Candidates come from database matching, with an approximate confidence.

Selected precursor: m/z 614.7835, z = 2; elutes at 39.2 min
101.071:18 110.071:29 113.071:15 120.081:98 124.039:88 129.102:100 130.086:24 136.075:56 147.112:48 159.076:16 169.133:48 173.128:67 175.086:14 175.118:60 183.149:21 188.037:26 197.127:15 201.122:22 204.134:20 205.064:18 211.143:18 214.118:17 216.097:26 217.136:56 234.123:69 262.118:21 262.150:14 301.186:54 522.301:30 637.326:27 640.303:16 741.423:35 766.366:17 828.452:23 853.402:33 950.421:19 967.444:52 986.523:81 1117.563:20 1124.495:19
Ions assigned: 175.118 is y1, 262.150 is y2, 522.301 is y4, 637.326 is y5, 766.366 is y6, 853.402 is y7, 967.444 is y8, 262.118 is b2, 950.421 is y8-NH3, 234.123 is a2, 120.081 is F immonium
Proposed peptide: NFNSEDFISR 0.99
Modifications: none
Chemical formula: C53H77N15O19
Monoisotopic mass: 1227.5520 Da
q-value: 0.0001
Order not fixed by the main ion series: N1-F2, F7-I8

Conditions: Protease used: trypsin. Mass spectrometer: Q Exactive HF.